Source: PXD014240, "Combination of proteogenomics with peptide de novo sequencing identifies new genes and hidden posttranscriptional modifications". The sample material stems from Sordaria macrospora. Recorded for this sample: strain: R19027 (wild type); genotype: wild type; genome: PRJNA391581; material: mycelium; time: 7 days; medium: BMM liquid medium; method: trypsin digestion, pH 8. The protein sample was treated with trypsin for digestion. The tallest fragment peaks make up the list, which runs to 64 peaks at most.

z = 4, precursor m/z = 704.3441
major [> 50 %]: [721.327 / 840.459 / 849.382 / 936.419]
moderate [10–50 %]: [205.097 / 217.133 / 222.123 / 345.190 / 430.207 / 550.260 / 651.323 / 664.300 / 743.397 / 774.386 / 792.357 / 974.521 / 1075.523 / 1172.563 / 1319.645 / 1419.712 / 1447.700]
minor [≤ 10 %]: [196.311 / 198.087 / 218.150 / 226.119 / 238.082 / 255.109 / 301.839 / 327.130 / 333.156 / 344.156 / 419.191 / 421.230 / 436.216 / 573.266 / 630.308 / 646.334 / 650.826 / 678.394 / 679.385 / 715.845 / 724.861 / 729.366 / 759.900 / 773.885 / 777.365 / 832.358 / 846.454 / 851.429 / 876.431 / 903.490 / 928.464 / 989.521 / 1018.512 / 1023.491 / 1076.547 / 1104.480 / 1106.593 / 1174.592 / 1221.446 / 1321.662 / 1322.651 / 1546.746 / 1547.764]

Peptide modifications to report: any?
Yes, the peptide has dioxidation on W24.

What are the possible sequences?
AGPFGQLFRPDNFVFGQSGAGNNW[Dioxidation]AK
ID confidence: probable, 90%

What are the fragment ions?
y6 at 721.327; y8 at 849.382; y9 at 936.419; b13 at 1447.700; y7 at 792.357; b9 at 974.521; a13 at 1419.712; int FG at 205.097; y5 at 664.300; y4 at 550.260; b5 at 430.207; y3-17 at 419.191; int FGQ at 333.156; b14^2 at 773.885; int PDN at 327.130; b12^2 at 650.826; b13-17^2 at 715.845; b3 at 226.119; y8-17 at 832.358; y11-17 at 1104.480; y3 at 436.216; int PDNFV at 573.266; y2 at 218.150; int QSGA at 344.156

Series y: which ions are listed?
y2, y3, y4, y5, y6, y7, y8 and y9.